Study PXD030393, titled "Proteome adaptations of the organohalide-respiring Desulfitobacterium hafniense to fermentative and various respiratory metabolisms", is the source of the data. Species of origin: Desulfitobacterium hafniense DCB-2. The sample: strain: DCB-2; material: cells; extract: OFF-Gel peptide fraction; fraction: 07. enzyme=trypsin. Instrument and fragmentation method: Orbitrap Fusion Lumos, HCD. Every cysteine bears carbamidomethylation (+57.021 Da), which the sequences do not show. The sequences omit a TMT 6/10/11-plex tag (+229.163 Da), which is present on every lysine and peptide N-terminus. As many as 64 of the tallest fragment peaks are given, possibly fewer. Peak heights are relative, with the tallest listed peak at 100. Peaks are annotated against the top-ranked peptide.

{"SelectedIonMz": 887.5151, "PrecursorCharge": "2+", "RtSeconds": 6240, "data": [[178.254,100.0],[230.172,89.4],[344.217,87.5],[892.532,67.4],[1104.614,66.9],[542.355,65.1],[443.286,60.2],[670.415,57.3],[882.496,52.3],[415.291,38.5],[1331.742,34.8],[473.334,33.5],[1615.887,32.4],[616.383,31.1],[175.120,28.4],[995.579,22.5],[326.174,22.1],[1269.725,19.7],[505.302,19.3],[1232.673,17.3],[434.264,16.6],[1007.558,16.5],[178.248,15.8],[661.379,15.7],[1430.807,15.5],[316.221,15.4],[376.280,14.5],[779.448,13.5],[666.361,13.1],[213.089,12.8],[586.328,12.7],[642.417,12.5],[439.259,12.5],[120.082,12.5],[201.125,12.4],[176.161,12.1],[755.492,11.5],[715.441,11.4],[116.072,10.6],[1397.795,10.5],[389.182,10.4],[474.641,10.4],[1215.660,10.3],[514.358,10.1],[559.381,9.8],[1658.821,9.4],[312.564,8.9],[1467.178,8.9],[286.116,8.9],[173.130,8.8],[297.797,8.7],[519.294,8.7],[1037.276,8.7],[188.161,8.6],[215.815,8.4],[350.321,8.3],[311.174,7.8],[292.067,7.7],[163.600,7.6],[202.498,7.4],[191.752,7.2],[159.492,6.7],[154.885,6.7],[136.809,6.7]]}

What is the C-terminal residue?
R, arginine.

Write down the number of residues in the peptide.
The peptide is 14 residues long.

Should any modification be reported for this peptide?
Nope.

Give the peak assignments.
175.12 (y1); 519.29 (y5); 666.36 (y6); 779.45 (y7); 892.53 (y8); 1007.56 (y9); 1104.61 (y10); 1232.67 (y11); 1331.74 (y12); 1430.81 (y13); 344.22 (b1); 443.29 (b2); 542.36 (b3); 670.42 (b4); 882.50 (b6); 995.58 (b7); 389.18 (y4-17); 316.22 (a1); 415.29 (a2); 514.36 (a3); 642.42 (a4); 173.13 (internal IS-28); 201.13 (internal IS); 213.09 (internal PD); 326.17 (internal PDI); 439.26 (internal PDIL); 586.33 (internal PDILF); 120.08 (F immonium); 230.17 (cleaved tag)

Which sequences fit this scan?
* NVVQPDILFISGSR, probability 0.99

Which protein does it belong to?
DNA binding domain protein, excisionase family (Dhaf_2009, B8FRD1), residues 146 to 159.

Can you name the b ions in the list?
b1, b2, b3, b4, b6 and b7.

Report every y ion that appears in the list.
y1, y5, y6, y7, y8, y9, y10, y11, y12 and y13.

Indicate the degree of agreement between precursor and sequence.
The calculated value is m/z 887.5067, and the resulting error is +9.5 ppm.